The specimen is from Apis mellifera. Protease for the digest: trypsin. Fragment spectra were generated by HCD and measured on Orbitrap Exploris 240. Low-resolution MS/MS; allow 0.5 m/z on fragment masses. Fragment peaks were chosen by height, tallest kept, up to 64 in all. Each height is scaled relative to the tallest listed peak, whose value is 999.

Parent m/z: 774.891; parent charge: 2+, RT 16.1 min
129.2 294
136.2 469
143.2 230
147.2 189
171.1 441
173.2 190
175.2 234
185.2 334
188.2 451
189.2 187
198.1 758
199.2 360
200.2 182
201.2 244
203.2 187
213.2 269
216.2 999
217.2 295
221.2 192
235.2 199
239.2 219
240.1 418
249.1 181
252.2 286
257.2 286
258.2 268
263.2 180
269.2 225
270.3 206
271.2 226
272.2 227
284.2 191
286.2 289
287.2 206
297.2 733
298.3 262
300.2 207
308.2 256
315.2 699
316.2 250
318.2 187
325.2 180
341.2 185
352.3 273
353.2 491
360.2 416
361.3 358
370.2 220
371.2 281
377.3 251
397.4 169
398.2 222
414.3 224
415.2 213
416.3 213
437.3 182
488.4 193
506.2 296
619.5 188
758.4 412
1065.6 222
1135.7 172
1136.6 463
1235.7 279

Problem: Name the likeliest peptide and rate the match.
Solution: NTVVASTEQIETEK (prob. 0.99)

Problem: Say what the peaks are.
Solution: y1 (147.2) | y3 (377.3) | y4 (506.2) | y5 (619.5) | y10 (1135.7) | b2 (216.2) | b3 (315.2) | b4 (414.3) | y1-H2O (129.2) | y3-NH3 (360.2) | b2-H2O (198.1) | b3-H2O (297.2) | b4-NH3 (397.4) | a2 (188.2)

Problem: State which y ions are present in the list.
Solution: y1, y3, y4, y5 and y10.

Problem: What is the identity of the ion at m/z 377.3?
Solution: The peak at m/z 377.3 is the ion y3, which here means the last 3 residues (TEK), charge 1+.

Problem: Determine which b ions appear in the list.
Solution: b2, b3 and b4.